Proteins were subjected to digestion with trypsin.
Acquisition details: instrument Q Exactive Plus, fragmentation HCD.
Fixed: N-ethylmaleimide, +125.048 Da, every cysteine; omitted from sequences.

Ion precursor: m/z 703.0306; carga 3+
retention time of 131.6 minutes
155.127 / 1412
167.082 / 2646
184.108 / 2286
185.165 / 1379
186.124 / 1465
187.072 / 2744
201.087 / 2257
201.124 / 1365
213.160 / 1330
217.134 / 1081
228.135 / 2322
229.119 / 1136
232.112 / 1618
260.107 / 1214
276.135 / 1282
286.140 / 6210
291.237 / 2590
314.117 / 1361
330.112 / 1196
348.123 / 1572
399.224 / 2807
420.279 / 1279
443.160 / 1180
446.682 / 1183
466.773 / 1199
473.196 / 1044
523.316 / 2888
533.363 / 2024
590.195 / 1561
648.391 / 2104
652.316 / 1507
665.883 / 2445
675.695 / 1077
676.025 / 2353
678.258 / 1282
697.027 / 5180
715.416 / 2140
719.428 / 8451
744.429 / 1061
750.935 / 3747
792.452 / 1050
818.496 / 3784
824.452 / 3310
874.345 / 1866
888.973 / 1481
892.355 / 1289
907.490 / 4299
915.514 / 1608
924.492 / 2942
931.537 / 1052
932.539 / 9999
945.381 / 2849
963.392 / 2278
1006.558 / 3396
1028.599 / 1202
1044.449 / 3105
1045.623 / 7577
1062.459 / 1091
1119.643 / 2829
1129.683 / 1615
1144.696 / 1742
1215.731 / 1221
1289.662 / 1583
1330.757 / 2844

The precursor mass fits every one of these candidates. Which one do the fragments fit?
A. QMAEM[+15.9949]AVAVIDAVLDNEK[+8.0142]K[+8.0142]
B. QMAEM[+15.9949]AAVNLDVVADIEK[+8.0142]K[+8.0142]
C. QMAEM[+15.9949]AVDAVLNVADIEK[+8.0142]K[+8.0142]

C; QMAEM[+15.9949]AVDAVLNVADIEK[+8.0142]K[+8.0142].

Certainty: almost certain, 99%
Matched peaks: y1 155.127 | y2 291.237 | y3 420.279 | y4 533.363 | y5 648.391 | y6 719.428 | y7 818.496 | y8 932.539 | y8 2+ 466.773 | y9 1045.623 | y9 2+ 523.316 | y10 1144.696 | y11 1215.731 | y12 1330.757 | y12 2+ 665.883 | y13 2+ 715.416 | y14 2+ 750.935 | y15 2+ 824.452 | y16 2+ 888.973 | y17 2+ 924.492 | b2 260.107 | b6 678.258 | b8 892.355 | b9 963.392 | b10 1062.459 | y8-NH3 915.514 | y9-NH3 1028.599 | y15-CH4SO 2+ 792.452 | b3-NH3 314.117 | b4-NH3 443.160 | b5-NH3 590.195 | b8-H2O 874.345 | b9-H2O 945.381 | b10-H2O 1044.449 | a2 232.112 | parent-H2O 3+ 697.027 | int(VL-CO) 185.165 | int(DA) 187.072 | int(AE) 201.087 | int(DI-CO) 201.124 | int(VL) 213.160 | int(LN) 228.135 | int(DI) 229.119 | int(AVD) 286.140 | int(AEM[+15.9949]-H2O) 330.112 | int(AEM[+15.9949]) 348.123 | int(DAVL) 399.224